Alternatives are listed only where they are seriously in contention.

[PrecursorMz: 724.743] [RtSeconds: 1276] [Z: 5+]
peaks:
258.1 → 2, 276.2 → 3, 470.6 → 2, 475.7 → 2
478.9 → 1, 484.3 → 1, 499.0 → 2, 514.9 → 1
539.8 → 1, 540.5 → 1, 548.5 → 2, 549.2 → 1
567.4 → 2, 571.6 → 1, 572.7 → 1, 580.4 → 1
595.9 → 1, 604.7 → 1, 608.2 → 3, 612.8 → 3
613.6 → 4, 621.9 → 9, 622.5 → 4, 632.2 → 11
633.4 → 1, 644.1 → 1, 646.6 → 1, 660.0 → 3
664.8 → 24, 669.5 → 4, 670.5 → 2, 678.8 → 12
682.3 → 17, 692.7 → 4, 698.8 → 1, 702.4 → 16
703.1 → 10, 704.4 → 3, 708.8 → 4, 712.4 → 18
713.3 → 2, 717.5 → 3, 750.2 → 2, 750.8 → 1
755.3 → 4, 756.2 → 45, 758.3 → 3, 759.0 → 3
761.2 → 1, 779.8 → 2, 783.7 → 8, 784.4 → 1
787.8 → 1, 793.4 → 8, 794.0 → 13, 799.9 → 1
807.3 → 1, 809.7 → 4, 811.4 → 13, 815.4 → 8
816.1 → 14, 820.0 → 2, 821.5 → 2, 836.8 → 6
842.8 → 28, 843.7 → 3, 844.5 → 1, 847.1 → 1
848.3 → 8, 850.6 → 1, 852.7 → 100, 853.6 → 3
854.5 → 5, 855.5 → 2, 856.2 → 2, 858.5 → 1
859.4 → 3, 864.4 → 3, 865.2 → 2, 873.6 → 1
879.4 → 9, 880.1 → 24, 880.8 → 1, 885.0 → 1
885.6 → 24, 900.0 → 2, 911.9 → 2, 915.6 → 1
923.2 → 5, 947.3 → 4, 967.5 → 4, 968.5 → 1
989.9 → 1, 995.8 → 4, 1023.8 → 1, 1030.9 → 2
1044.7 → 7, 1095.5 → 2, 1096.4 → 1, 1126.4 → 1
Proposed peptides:
#1 DVM[+15.9949]QNHLLQM[+15.9949]LC[+57.0215]LVAMEKPASTNSDDVRDEK, 90%
#2 DVM[+15.9949]QNHLLQMLC[+57.0215]LVAM[+15.9949]EKPASTNSDDVRDEK, 5%
Too few site-determining ions to place the modification firmly.
Modified residues: oxidation on M3, oxidation on M10 and carbamidomethylation on C12
Monoisotopic mass: 3618.6786 Da
Intensity explained: 23%
Cleavages seen: 8 of 30
Source protein: Glucose-6-phosphate 1-dehydrogenase (G6PD, P11413)
Order taken from the database: D1-L7, Q9-M10, V14-K18, P19-D29, E30-K31
Peak assignments for the first candidate: 756.2 -> y20^3 or b19-H2O^3, 664.8 -> y18^3, 702.4 -> y19^3, 678.8 -> b11^2, 621.9 -> b10^2, 793.4 -> y21^3, 854.5 -> b7, 967.5 -> b8, 717.5 -> y13^2, 758.3 -> b12^2, 276.2 -> y2, 859.4 -> y7-NH3, 855.5 -> b7 M+1, 968.5 -> b8 M+1

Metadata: Species: Homo sapiens. Conditions of this sample: strain: HEK293T; material: Flag-immunopurified G6PD from cells; genotype: G6PD site-specific acetyl-lysine K432; extract: in-gel trypsin digest of G6PD band. The protease here was trypsin. These are CID spectra acquired on LTQ Orbitrap. Fragments were measured at unit resolution, so match them within 0.5 m/z.